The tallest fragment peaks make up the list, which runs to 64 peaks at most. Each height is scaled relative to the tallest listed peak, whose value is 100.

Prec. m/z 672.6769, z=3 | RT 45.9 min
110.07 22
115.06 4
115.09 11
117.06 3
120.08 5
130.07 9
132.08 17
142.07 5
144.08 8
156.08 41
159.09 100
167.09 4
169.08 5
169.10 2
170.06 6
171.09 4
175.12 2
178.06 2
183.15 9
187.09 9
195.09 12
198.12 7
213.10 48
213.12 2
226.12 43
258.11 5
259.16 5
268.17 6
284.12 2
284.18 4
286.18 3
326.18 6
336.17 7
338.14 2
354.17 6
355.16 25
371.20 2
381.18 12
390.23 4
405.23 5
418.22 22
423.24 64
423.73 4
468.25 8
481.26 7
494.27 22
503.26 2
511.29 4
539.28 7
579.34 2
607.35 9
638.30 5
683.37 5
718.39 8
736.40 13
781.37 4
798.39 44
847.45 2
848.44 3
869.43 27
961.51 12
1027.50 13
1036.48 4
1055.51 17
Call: RFNPPADAWPQELAPIGH [near certain]
Theoretical neutral mass: 2015.0013 Da
Matched intensity: 81%
Bond coverage: 12 of 17
Species: Homo sapiens
Observed mass: 2015.009 Da
Stretches of unproven order: R1-N3, P4-A6, P10-Q11
Annotation:
| m/z | ion |
|---|---|
| 159.09 | immonium W |
| 423.24 | y4 |
| 213.10 | y2 |
| 798.39 | b7 |
| 226.12 | internal PQ |
| 156.08 | y1 |
| 869.43 | b8 |
| 355.16 | internal PQE |
| 418.22 | b3 |
| 494.27 | y5 |
| 110.07 | immonium H |
| 1055.51 | b9 |
| 736.40 | y7 |
| 961.51 | y9 |
| 195.09 | y2-H2O |
| 381.18 | internal PPAD |
| 607.35 | y6 |
| 144.08 | b2-NH3++ |
| 468.25 | internal PQEL |
| 718.39 | y7-H2O |
| 198.12 | internal PQ-CO |
| 481.26 | y9++ |
| 539.28 | internal PQELA |
| 268.17 | internal PIG |
| 326.18 | y3 |
| 120.08 | immonium F |
| 405.23 | y4-H2O |
| 258.11 | internal QE |
| 683.37 | b6 |
| 638.30 | internal PPADAW |
| 781.37 | b7-NH3 |
| 423.73 | y8-H2O++ |
| 390.23 | a3 |
| 371.20 | internal QEL |
| 284.12 | internal PAD |
| 169.10 | internal PA |

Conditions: Source organism: Homo sapiens. MS/MS fragmentation: HCD.